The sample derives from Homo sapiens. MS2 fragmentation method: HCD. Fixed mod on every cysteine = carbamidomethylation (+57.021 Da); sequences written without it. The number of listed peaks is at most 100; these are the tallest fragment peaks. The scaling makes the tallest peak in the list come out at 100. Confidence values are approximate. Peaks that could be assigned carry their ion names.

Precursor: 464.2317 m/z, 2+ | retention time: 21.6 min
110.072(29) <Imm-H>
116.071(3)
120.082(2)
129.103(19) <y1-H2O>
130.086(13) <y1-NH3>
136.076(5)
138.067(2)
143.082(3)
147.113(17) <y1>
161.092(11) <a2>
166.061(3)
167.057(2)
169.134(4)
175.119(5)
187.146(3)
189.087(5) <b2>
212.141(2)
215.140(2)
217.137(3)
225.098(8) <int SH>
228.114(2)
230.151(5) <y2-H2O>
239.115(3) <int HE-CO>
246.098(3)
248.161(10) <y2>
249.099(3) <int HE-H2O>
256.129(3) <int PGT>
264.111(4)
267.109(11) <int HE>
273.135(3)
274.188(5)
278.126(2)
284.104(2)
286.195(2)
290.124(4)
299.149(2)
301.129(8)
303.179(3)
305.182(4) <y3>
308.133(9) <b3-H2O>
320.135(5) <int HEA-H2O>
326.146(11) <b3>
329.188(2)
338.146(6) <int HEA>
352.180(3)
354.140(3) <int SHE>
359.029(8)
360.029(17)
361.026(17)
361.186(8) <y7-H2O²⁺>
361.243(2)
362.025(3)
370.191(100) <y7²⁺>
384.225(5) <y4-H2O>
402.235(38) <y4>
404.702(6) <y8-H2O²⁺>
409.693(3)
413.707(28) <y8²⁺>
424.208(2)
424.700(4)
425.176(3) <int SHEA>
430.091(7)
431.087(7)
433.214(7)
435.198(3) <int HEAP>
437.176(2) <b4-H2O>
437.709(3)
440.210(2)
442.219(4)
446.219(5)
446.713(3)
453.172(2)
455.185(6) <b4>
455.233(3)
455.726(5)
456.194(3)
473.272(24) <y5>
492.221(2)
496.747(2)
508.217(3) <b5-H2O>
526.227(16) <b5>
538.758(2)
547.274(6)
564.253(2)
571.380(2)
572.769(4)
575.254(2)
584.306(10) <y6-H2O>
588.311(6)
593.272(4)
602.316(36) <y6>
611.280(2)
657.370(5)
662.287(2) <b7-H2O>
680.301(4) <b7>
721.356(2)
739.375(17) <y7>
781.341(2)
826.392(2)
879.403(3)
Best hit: TSHEAPGTK
Chance of being right: 99%
Runners-up: none
Molecular formula: C38H62N12O15
Precursor mass error: +3.3 ppm
Explained intensity: 67%
Cleavages seen: 8 of 8
Protein: Leucine-rich repeat-containing protein 41 (LRRC41, Q15345)
Location: 347-355